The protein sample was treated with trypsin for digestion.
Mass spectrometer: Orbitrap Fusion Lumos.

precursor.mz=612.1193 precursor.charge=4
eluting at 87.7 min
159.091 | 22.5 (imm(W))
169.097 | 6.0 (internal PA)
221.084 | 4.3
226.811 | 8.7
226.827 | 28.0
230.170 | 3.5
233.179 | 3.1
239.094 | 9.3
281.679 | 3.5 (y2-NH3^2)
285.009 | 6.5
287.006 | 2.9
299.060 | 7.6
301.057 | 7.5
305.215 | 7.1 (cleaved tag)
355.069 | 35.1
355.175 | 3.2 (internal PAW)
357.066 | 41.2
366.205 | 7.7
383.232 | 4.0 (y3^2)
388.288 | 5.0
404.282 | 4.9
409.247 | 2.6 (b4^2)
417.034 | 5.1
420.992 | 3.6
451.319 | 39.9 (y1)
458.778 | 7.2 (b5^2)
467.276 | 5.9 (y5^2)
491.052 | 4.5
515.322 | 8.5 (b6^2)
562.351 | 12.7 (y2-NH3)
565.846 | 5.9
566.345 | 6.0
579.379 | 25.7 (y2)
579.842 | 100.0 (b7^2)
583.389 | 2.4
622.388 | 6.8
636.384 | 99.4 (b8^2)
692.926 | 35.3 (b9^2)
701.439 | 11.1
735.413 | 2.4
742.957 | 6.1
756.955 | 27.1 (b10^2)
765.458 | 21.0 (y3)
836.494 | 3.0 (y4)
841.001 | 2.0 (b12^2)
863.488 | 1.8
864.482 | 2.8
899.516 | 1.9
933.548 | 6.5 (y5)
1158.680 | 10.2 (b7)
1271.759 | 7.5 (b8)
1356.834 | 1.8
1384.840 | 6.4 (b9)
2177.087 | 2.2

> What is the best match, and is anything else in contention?
1. (+304.21)-RLNEVIELLQPAWQK(+304.21) - 99%